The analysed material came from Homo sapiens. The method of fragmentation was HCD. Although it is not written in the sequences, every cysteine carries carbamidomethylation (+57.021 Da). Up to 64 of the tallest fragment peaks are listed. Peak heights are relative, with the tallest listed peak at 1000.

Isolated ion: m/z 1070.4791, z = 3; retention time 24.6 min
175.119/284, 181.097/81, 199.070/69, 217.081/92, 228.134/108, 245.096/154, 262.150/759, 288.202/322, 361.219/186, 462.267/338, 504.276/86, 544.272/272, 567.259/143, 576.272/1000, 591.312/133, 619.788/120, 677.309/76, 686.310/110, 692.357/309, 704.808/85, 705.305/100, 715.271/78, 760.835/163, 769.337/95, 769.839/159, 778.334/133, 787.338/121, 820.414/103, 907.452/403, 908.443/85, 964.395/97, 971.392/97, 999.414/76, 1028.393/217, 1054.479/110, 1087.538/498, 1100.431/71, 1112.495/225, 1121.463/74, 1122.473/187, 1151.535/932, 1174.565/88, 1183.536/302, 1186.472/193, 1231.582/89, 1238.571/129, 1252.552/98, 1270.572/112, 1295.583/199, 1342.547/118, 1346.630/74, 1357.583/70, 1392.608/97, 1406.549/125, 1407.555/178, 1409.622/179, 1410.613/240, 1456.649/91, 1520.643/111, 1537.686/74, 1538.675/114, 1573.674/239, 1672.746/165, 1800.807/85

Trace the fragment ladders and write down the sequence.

Precursor at m/z 1070.4791 and 3+, hence neutral mass 3208.415 Da.

The y-ion series, read from the C-terminus, with a start of 19.018 (water plus a proton):
y1 175.119: +156.101 = R
y2 262.150: +87.031 = S
y3 361.219: +99.069 = V
y4 462.267: +101.048 = T
y5 591.312: +129.045 = E
y6 692.357: +101.045 = T
y7 820.414: +128.057 = Q
y8 907.452: +87.038 = S
y9 1054.479: +147.027 = M(+15.99)
y10 1151.535: +97.056 = P
y11 1238.571: +87.036 = S
y12 1295.583: +57.012 = G
y13 1409.622: +114.039 = N
y14 1537.686: +128.064 = Q
The gap from the last y ion to the whole peptide (MH+) is 1671.74, which corresponds to a gap, not read here

b series, read from the N-terminus, beginning at a proton (1.007):
b 999.414: +998.407 = a gap, not read here
b 1112.495: +113.081 = L/I
b 1183.536: +71.041 = A
b 1270.572: +87.036 = S
b 1573.674: +303.102 = a gap, not read here
b 1672.746: +99.072 = V
b 1800.807: +128.061 = Q

Reading, N- to C-terminus: <998.407>LAS<303.102>VQNGSPM[Oxidation]SQTETVSR (unresolved stretches are given as masses). L stands for leucine or isoleucine, which have the same mass.

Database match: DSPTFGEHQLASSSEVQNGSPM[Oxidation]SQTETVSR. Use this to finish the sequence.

998.407 = DSPTFGEHQ (calculated 998.409)
303.102 = SSE (calculated 303.107)
Peptide mass: 3208.421 Da (calculated).

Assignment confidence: 99%
Fragment matches:
175.119 y1
262.150 y2
361.219 y3
462.267 y4
591.312 y5
692.357 y6
820.414 y7
907.452 y8
1054.479 y9
1151.535 y10
576.272 y10²⁺
1238.571 y11
619.788 y11²⁺
1295.583 y12
1409.622 y13
1537.686 y14
769.337 y14²⁺
999.414 b9
1112.495 b10
1183.536 b11
1270.572 b12
1357.583 b13
1573.674 b15
787.338 b15²⁺
1672.746 b16
1800.807 b17
1087.538 y10-CH4SO
544.272 y10-CH4SO²⁺
567.259 y10-H2O²⁺
1174.565 y11-CH4SO
1231.582 y12-CH4SO
1392.608 y13-NH3
1520.643 y14-NH3
760.835 y14-NH3²⁺
1252.552 b12-H2O
778.334 b15-H2O²⁺
199.070 internal-SE-H2O
217.081 internal-SE
228.134 internal-VQ
245.096 internal-PM[Oxidation]
769.839 y14²⁺ isotope
1410.613 y13 isotope